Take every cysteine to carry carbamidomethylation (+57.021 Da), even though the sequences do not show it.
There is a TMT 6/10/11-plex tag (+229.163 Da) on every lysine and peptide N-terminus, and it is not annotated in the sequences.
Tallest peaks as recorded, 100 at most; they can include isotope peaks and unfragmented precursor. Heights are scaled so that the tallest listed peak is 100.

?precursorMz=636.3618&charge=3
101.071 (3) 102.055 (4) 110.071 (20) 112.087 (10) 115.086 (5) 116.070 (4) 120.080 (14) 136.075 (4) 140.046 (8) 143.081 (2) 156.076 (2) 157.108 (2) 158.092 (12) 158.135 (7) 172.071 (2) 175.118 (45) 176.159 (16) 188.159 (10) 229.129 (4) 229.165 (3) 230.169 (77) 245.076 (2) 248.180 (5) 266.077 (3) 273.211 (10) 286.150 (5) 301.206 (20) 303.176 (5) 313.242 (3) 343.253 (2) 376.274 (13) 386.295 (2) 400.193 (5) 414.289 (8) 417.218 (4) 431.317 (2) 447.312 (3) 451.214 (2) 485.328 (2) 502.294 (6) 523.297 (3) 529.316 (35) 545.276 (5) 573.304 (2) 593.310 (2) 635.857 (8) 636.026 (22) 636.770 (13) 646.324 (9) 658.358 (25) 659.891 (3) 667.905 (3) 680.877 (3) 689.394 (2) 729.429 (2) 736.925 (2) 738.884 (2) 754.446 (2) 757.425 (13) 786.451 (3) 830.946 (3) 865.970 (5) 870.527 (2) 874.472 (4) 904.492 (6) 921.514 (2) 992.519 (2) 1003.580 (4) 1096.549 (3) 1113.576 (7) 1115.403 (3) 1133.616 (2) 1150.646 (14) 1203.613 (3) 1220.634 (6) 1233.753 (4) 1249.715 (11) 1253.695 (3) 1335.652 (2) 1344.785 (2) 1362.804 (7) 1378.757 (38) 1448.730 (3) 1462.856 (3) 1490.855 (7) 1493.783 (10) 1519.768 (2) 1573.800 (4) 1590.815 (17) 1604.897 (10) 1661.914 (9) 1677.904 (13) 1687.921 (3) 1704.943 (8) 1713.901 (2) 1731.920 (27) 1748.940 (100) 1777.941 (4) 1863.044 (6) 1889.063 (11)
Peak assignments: y1+ +R at 175.118 | y3+ +GA at 303.176 | y4+ +N at 417.218 | y5+ +Q at 545.276 | y6+ +T at 646.324 | y7+ +K at 1003.580 | y7++ at 502.294 | y8+ +F at 1150.646 | y9+ +V at 1249.715 | y10+ +E at 1378.757 | y11+ +D at 1493.783 | b1+ +A at 301.206 | b2+ +L at 414.289 | b3+ +D at 529.316 | b4+ +E at 658.358 | b5+ +V at 757.425 | b6+ +F at 904.492 | b8+ +KT at 1362.804 | b9+ +Q at 1490.855 | b10+ +N at 1604.897 | b11+ +G at 1661.914 | y1-H2O+ at 157.108 | y1-NH3+ at 158.092 | y2-NH3+ at 229.129 | y3-NH3+ at 286.150 | y4-NH3+ at 400.193 | y8-NH3+ at 1133.616 | y10-H2O++ at 680.877 | y11-NH3++ at 738.884 | b8-H2O+ at 1344.785 | b9-H2O++ at 736.925 | a1+ at 273.211 | a2+ at 386.295 | a5+ at 729.429 | a9+ at 1462.856 | internal-NG at 172.071 | internal-DE at 245.076 | Q immonium at 101.071 | E immonium at 102.055 | R-NH3 immonium at 112.087 | F immonium at 120.080 | whole tag at 230.169
Possible identities:
- ALDEVFKTQNGAR: 0.99
Mods: only the fixed ones; Precursor mass error: -2.2 ppm; Source protein: VWFA domain-containing protein (NEMVEDRAFT_v1g226014, A8DWJ1); Neutral mass: 1906.064 Da; Cleavage: one end was not made by the enzyme; Order taken from the database: none

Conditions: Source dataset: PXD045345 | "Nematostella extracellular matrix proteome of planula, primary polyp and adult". The sample under study is from Nematostella vectensis. The sample: material: decellularized mesoglea (extracellular matrix). Proteolysis: trypsin. Instrument used: Q Exactive.